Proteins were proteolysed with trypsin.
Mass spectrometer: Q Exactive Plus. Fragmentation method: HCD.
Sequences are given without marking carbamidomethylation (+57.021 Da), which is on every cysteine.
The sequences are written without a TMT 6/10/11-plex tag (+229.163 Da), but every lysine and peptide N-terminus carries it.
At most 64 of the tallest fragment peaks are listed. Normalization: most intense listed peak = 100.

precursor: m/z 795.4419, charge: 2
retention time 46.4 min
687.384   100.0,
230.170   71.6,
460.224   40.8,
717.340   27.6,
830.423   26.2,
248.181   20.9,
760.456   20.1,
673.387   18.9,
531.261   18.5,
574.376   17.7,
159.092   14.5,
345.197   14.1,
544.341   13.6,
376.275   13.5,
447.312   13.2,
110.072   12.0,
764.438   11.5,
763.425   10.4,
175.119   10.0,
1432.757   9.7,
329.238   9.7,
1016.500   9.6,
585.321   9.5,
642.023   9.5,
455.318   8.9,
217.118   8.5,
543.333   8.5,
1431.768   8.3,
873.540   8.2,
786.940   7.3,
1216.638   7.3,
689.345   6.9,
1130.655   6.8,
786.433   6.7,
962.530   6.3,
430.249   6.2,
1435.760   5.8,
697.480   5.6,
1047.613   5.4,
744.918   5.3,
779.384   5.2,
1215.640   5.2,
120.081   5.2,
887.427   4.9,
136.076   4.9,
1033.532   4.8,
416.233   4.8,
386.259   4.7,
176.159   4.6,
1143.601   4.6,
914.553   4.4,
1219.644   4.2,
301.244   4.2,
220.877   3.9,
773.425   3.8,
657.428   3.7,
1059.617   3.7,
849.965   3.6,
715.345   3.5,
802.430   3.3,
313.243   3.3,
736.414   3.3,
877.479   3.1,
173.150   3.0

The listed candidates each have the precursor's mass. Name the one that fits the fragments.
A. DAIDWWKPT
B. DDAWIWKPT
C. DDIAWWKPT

Final answer: B, DDAWIWKPT.

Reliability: 99%
Peak assignments:
  159.09 imm(W)
  217.12 y(2)
  230.17 whole tag
  345.20 b(1)
  455.32 int. KP
  460.22 b(2)
  531.26 b(3)
  544.34 int. WK
  574.38 y(3)
  657.43 int. IWK
  687.38 b(7) 2+
  689.35 a(4)
  717.34 b(4)
  760.46 y(4)
  786.43 p-H2O 2+
  786.94 p-H2O 2+ isotope
  802.43 a(5)
  830.42 b(5)
  873.54 y(5)
  1016.50 b(6)
  1059.62 y(6)
  1130.66 y(7)